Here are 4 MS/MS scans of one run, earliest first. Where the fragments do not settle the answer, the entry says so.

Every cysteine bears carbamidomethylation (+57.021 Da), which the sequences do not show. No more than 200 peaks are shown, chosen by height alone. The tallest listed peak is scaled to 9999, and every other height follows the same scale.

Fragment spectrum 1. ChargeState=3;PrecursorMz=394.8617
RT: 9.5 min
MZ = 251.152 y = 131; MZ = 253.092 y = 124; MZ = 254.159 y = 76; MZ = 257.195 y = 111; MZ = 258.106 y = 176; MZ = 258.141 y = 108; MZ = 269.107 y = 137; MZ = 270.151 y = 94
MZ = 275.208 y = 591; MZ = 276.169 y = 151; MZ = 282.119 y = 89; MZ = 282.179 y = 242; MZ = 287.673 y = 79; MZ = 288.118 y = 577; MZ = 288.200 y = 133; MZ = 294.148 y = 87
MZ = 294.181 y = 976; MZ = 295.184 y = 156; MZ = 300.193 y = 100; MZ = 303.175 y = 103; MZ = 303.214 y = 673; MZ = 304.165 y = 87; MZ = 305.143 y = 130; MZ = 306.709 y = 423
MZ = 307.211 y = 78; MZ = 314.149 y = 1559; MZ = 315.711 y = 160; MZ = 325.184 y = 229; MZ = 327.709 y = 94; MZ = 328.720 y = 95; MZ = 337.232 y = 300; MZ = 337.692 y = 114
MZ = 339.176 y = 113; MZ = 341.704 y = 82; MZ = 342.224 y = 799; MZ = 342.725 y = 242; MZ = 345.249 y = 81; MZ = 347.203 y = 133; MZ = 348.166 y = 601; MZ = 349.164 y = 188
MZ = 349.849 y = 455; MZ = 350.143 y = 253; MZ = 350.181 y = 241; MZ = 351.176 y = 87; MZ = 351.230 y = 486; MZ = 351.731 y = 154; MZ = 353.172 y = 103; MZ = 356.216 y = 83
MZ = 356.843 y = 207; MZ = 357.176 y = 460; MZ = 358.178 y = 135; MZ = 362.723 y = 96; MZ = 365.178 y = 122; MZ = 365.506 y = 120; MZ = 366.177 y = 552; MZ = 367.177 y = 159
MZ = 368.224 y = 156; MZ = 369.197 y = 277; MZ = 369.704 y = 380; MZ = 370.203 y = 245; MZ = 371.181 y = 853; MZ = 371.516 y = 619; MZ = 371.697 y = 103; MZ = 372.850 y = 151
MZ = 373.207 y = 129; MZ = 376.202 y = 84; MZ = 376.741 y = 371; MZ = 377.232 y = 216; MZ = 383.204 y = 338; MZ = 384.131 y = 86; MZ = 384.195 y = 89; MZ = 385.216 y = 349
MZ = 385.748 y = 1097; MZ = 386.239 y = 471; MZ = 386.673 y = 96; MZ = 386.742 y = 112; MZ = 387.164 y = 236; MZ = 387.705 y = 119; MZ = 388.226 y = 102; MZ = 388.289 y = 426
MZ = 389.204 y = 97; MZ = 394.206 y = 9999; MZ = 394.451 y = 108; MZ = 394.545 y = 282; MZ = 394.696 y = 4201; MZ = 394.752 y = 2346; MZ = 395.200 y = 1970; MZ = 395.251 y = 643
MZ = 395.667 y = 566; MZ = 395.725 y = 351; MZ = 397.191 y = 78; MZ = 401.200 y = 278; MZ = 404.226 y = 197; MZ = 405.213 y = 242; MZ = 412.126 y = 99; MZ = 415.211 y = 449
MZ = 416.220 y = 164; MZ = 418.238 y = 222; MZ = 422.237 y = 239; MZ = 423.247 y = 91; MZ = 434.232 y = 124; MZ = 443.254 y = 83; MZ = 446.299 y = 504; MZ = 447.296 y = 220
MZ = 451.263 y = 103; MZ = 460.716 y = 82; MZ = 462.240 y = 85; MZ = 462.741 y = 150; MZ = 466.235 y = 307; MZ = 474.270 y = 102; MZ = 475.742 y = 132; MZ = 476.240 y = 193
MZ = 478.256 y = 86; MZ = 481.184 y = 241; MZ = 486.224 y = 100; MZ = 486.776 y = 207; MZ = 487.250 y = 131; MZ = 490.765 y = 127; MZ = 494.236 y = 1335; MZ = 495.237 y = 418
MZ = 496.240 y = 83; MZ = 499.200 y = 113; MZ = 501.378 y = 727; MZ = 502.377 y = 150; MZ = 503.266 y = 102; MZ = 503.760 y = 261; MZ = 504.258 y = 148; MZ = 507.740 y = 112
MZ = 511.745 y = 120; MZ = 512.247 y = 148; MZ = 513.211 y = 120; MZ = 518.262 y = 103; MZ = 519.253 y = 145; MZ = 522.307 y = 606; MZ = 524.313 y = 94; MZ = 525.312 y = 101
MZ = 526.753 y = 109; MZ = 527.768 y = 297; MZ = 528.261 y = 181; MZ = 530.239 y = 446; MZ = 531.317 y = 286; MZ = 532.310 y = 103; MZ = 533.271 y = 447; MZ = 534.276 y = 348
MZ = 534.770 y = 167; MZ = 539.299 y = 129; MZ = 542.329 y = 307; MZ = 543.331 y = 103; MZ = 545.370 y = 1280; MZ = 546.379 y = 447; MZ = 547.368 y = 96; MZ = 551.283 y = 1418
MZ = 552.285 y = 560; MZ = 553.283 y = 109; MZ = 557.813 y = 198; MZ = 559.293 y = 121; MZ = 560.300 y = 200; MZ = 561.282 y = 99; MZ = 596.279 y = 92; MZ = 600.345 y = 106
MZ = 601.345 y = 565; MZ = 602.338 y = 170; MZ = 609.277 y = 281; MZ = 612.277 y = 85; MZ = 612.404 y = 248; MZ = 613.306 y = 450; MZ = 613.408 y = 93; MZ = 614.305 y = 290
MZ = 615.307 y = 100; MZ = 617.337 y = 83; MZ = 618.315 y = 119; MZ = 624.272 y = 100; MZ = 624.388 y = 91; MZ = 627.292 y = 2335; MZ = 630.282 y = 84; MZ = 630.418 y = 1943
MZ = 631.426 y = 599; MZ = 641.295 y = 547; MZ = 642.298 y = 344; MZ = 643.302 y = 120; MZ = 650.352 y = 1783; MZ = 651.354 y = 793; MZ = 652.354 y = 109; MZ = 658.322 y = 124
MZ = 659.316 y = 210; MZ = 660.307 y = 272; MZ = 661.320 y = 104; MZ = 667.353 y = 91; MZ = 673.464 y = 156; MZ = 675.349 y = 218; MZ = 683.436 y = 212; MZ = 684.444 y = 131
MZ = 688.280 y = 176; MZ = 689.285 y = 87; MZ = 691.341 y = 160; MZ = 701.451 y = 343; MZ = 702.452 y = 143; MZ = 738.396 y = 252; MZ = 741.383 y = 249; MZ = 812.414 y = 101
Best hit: APM(+15.99)EAQGLHGR 80%
Annotation: y5²⁺ = 270.151, y3 = 369.197, y7²⁺ = 369.704, y7²⁺ 13C = 370.203, y10³⁺ = 371.181, y10³⁺ 13C = 371.516, y8²⁺ = 434.232, y9-CH4SO²⁺ = 475.742, y9²⁺ = 507.740, y5 = 539.299, y6 = 667.353, y7 = 738.396
Likely interfering peptide: SAELIKK [z=2] - y2 = 275.208, b3 = 288.118, y3 = 388.289, b4 = 401.200, y5 = 630.418, y6 = 701.451

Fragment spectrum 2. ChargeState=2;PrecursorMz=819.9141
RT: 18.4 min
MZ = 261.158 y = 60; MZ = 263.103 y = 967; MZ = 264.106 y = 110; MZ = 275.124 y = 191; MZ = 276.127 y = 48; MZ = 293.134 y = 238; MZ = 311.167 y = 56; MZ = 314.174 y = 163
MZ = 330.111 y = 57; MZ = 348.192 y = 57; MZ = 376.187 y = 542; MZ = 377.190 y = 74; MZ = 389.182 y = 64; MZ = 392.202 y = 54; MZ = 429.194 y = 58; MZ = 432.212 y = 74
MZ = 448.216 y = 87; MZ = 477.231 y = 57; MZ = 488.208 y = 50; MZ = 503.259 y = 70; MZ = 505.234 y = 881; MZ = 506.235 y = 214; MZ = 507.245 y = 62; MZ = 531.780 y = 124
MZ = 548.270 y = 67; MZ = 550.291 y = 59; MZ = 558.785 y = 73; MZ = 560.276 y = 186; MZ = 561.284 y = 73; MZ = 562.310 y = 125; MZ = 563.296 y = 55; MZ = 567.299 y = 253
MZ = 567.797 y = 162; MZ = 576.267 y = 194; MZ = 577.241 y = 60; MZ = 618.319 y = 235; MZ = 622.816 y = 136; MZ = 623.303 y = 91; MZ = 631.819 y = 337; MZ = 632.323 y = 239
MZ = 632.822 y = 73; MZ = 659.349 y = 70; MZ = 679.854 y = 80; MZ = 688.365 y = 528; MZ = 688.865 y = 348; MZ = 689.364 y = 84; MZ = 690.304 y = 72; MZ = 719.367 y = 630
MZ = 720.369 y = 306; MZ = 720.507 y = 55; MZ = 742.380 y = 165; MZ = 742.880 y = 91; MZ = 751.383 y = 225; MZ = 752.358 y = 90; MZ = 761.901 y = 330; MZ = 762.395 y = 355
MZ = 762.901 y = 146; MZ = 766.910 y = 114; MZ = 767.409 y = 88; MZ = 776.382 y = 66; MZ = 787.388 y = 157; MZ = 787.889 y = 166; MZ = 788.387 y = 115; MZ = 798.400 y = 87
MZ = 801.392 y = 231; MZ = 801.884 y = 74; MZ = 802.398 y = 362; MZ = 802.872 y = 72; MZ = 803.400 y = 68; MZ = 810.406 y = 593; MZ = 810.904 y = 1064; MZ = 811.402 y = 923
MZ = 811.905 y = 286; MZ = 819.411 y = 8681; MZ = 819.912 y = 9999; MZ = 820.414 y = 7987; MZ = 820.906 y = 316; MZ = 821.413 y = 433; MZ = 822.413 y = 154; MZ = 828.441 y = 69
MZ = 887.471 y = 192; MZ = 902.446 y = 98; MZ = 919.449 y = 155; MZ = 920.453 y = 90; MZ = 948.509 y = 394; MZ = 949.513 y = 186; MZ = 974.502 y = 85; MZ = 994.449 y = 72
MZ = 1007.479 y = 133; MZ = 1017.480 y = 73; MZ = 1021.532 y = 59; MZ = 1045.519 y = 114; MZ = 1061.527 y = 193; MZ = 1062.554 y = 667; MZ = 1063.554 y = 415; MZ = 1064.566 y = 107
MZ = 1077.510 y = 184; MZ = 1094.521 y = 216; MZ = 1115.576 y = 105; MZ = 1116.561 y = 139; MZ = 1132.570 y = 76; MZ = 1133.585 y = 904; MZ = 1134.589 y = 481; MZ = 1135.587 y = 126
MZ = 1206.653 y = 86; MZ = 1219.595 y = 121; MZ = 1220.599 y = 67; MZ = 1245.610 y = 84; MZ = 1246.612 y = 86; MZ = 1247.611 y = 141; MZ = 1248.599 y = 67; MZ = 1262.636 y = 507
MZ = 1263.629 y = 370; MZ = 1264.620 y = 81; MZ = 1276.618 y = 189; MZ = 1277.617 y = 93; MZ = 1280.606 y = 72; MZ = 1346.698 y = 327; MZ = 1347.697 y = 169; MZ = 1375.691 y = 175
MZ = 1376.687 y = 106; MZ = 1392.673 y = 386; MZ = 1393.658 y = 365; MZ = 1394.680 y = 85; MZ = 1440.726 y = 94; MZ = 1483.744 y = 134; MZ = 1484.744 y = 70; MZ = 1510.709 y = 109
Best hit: KAYGSASSPIDGLVHH 99%
Share of listed intensity explained: 30%
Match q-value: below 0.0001
Annotation: y2-H2O = 275.124, y2-H2O 13C = 276.127, y2 = 293.134, y3 = 392.202, b5 = 507.245, b6-H2O = 560.276, b6-H2O 13C = 561.284, y5 = 562.310, b15²⁺ = 742.380, b15²⁺ 13C = 742.880, b8 = 752.358, precursor-H2O²⁺ = 810.904, precursor-H2O²⁺ 13C = 811.402, precursor-H2O²⁺ 13C2 = 811.905, precursor²⁺ = 819.912, y8 = 887.471, y9 = 974.502, y10 = 1061.527, b11 = 1077.510, y11 = 1132.570, y12 = 1219.595, y12 13C = 1220.599, b13 = 1247.611, y13 = 1276.618, y13 13C = 1277.617, b14 = 1346.698, b14 13C = 1347.697, b15 = 1483.744, b15 13C = 1484.744, y15 = 1510.709
Likely interfering peptide: DFLEANKTTLGSDAR [z=2] - b2 = 263.103, b3 = 376.187, y4 = 448.216, y5 = 505.234, b5 = 576.267, y6 = 618.319, b6 = 690.304, y7 = 719.367, y8 = 820.414, b8 = 919.449, y9 = 948.509, y10 = 1062.554, b10 = 1133.585

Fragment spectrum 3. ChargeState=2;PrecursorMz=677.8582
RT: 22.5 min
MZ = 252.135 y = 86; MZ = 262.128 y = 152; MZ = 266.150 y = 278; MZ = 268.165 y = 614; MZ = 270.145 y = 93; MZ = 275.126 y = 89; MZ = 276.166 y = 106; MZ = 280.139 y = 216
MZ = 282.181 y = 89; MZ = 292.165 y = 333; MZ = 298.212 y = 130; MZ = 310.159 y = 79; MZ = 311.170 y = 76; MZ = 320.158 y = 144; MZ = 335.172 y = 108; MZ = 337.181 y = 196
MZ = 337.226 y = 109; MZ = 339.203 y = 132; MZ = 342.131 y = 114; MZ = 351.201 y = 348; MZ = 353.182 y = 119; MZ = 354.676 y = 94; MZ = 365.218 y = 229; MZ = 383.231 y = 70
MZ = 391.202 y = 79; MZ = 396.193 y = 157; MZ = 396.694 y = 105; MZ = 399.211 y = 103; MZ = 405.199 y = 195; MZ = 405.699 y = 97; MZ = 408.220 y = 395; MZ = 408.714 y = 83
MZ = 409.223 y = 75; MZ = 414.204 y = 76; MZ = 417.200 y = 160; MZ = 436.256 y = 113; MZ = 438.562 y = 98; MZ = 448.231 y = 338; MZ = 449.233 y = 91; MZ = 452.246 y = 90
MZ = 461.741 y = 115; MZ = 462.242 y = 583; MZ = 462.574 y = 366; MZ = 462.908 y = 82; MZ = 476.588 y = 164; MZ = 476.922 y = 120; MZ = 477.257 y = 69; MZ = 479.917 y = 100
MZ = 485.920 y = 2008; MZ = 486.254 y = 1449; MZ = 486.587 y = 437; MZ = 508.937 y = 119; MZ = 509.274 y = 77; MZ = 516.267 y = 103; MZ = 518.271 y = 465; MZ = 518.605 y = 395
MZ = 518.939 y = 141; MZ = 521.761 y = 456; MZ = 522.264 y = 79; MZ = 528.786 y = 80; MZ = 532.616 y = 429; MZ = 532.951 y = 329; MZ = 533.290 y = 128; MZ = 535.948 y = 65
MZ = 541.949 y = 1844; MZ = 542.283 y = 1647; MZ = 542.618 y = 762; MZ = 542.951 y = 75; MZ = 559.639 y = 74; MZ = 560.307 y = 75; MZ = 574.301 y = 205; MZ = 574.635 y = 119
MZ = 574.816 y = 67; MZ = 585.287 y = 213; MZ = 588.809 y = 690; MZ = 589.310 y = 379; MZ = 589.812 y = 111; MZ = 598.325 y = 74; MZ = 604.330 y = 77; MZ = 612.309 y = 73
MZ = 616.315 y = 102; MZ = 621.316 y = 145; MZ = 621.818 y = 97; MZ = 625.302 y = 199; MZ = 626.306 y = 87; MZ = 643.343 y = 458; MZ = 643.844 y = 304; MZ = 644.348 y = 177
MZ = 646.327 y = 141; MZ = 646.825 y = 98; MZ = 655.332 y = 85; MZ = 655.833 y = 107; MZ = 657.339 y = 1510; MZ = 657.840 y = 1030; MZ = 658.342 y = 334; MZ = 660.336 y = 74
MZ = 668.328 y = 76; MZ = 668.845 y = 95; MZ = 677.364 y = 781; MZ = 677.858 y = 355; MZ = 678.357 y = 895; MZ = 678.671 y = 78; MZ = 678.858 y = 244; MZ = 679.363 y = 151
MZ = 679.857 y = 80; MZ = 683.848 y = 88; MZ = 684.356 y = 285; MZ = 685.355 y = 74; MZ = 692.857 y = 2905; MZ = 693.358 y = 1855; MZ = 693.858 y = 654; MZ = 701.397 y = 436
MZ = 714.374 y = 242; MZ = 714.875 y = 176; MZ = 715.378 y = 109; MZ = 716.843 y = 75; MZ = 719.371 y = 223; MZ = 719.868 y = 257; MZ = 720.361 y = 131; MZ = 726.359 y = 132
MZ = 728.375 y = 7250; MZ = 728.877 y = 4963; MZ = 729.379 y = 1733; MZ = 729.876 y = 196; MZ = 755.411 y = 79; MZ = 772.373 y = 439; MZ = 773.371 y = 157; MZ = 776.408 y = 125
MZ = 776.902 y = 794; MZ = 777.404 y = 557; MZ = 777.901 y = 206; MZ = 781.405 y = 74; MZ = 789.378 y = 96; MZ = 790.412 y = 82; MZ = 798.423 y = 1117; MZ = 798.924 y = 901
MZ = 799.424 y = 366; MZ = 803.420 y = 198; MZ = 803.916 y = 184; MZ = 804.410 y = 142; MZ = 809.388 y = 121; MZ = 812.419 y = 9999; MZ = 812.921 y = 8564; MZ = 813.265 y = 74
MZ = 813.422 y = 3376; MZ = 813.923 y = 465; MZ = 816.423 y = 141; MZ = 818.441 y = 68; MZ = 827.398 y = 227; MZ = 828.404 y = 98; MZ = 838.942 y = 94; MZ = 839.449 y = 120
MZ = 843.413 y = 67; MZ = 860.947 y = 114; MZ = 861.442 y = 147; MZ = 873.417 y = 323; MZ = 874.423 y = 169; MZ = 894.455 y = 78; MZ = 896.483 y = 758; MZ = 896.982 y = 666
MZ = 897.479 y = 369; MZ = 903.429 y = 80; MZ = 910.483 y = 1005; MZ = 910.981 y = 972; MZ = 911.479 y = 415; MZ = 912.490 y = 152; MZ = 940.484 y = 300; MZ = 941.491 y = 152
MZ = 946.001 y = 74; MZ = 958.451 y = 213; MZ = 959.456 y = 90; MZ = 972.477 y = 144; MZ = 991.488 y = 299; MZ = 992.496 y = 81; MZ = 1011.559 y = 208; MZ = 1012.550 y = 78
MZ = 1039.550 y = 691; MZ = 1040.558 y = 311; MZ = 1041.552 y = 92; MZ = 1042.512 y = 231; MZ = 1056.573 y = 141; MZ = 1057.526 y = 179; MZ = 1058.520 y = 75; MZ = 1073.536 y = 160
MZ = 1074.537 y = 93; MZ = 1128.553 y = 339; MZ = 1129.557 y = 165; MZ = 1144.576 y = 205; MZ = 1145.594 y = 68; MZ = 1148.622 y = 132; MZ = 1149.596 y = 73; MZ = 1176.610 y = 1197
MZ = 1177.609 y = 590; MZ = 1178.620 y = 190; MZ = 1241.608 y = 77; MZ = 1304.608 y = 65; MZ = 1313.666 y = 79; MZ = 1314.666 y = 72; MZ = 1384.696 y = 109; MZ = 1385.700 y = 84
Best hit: LPATVTPWDQAR 90%
Share of listed intensity explained: 3%
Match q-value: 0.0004
Annotation: b3 = 282.181, b4-H2O = 365.218, b4 = 383.231, y11-H2O²⁺ = 612.309, y11²⁺ = 621.316, y11²⁺ 13C = 621.818, precursor²⁺ = 677.858, y6 = 772.373, y6 13C = 773.371, y7 = 873.417, y7 13C = 874.423, y8 = 972.477, y9 = 1073.536, y9 13C = 1074.537, y10 = 1144.576

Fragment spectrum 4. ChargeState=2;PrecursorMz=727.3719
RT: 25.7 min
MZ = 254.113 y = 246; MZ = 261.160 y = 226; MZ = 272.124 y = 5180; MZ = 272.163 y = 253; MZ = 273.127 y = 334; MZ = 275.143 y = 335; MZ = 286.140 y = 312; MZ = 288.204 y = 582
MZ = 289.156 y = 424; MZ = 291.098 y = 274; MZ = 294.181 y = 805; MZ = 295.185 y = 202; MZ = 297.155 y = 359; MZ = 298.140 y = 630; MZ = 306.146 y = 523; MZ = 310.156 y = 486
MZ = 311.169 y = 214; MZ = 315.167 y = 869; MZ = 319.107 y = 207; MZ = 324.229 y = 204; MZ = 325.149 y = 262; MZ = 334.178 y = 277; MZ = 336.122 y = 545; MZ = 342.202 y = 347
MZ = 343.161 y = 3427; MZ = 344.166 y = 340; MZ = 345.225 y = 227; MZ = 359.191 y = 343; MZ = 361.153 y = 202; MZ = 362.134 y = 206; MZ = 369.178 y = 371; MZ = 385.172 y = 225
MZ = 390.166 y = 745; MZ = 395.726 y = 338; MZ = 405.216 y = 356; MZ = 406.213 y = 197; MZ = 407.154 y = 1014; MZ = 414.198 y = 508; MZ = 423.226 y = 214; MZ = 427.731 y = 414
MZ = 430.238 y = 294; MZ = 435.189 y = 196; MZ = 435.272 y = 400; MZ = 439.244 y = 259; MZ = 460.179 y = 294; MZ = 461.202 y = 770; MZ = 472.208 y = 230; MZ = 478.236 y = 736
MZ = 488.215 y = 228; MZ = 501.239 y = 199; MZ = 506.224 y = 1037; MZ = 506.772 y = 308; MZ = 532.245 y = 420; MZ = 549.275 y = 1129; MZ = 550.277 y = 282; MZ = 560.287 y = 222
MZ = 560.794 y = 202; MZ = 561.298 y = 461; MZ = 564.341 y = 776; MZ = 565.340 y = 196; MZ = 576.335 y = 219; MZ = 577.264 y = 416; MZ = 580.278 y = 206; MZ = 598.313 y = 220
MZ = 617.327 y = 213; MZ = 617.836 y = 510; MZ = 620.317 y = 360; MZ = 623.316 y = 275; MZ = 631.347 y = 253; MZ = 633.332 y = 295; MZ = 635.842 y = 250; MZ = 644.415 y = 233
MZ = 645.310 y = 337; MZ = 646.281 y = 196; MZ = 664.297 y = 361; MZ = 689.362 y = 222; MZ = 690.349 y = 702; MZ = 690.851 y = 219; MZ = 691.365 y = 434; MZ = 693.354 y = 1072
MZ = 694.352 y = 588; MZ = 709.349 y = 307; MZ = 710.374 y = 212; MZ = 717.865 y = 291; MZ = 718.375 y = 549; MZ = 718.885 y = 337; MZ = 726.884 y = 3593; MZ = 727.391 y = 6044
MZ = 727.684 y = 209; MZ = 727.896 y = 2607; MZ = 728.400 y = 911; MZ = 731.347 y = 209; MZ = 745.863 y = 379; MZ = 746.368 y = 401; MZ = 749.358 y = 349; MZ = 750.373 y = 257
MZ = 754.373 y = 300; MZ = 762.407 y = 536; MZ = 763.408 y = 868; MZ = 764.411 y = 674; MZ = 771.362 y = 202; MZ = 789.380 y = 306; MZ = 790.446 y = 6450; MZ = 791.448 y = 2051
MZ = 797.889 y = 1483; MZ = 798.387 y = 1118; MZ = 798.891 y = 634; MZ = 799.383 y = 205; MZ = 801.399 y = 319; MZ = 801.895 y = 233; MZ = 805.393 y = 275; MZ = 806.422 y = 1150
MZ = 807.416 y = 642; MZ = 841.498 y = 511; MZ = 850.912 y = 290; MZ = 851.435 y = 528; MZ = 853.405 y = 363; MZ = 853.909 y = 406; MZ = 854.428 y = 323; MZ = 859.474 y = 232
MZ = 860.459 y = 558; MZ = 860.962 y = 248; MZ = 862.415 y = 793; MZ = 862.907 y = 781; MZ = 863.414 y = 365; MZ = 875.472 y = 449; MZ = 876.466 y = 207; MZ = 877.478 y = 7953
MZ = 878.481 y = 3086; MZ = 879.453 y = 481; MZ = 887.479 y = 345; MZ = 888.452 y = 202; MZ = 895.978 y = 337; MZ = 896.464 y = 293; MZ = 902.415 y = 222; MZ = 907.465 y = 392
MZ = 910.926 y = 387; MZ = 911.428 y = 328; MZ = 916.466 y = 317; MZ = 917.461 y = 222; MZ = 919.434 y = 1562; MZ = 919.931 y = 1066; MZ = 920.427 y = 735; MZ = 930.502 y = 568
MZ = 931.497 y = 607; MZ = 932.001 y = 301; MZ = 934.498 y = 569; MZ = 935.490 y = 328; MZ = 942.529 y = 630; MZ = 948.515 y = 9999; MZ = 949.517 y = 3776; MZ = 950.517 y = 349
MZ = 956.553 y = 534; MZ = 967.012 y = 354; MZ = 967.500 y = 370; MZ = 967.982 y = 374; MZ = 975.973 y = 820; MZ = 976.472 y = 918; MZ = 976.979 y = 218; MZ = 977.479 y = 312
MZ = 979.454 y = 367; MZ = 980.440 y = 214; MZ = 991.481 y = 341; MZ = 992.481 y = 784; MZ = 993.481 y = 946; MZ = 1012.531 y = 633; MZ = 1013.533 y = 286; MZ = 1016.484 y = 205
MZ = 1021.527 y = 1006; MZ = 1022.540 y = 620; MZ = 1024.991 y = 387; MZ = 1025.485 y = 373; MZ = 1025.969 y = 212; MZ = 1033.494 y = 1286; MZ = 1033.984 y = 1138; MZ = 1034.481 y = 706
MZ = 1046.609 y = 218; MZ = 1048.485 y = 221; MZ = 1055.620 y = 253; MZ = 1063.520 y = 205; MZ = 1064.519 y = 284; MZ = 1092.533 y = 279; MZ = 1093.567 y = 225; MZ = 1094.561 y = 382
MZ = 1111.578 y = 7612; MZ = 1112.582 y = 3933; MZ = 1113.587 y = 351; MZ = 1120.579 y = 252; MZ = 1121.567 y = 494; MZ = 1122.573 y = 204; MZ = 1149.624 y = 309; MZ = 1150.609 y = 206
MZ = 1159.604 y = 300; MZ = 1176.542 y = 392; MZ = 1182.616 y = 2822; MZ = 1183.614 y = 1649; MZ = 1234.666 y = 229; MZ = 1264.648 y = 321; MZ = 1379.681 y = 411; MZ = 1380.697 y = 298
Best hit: GDVAYASPEYLLR 99%
Share of listed intensity explained: 47%
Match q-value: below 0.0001
Annotation: b3-H2O = 254.113, b3 = 272.124, b3 13C = 273.127, internal DVA = 286.140, y2 = 288.204, internal AYA = 306.146, a4 = 315.167, b4-H2O = 325.149, internal VAY = 334.178, b4 = 343.161, b4 13C = 344.166, internal ASPE = 385.172, internal PEY = 390.166, y6²⁺ = 395.726, internal VAYA = 405.216, y7-H2O²⁺ = 430.238, y7²⁺ = 439.244, b5-H2O = 488.215, b5 = 506.224, b6 = 577.264, b7-H2O = 646.281, b7 = 664.297, y12-NH3²⁺ = 690.349, y12-NH3²⁺ 13C = 690.851, y6 = 790.446, y6 13C = 791.448, y7-H2O = 859.474, y7-NH3 = 860.459, y7 = 877.478, y7 13C = 878.481, y8-H2O = 930.502, y8-NH3 = 931.497, y8 = 948.515, y8 13C = 949.517, y8 13C2 = 950.517, y9-H2O = 1093.567, y9-NH3 = 1094.561, y9 = 1111.578, y9 13C = 1112.582, y9 13C2 = 1113.587, y10 = 1182.616, y10 13C = 1183.614, y11-NH3 = 1264.648, y12-NH3 = 1379.681

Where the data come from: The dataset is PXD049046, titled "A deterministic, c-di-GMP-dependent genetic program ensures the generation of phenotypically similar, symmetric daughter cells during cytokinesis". Sample organism: Myxococcus xanthus. Conditions of this sample: material: cells; treatment: biotin 100 µM and cephalexin 35 µg/ml; time: 4 h; medium: 1% CTT liquid medium; extract: streptavidin enrichment of biotinylated proteins, on-bead tryptic digest. Proteins were cut into peptides with trypsin. The fragmentation method was HCD, and the measurements were made on Orbitrap Exploris 480.